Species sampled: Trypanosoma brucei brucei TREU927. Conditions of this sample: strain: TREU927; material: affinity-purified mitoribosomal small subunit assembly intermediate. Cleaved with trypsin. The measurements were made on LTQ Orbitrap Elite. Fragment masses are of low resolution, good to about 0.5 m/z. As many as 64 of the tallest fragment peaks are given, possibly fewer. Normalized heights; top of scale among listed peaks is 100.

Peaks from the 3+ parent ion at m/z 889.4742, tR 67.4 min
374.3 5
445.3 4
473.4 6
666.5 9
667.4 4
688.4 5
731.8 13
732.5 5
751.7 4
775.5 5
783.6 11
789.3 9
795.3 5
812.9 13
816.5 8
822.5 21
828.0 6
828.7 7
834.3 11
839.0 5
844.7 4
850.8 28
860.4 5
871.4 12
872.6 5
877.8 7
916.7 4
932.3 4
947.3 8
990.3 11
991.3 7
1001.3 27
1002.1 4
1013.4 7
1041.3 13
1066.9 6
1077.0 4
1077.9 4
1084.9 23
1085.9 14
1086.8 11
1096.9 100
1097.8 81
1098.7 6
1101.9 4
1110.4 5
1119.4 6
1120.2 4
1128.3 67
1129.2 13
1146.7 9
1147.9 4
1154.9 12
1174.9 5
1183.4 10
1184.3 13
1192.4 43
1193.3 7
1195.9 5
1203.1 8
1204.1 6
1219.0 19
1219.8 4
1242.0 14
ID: ALVQSSTSLLTGGAHEVVNNPPLQLV, carrying a sodium ion in place of a proton (+21.982 Da) at an undetermined site [highly likely]
Protein match: Mitochondrial RNA binding complex 1 subunit (27H14.10, Q585T1); Position in protein: 847-872; Organism: Trypanosoma brucei; Measured neutral mass: 2665.401 Da
What each peak is:
mz,ion
666.5,y6
667.4,y6 M+1
783.6,y15(2+)
834.3,y16(2+)
947.3,y18(2+)
990.3,y19(2+)
1001.3,b20(2+)
1041.3,y20(2+)
1084.9,y21(2+)
1128.3,y22(2+)
1154.9,b23(2+)
1192.4,y23(2+)
1219.0,b24(2+)
1242.0,y24(2+)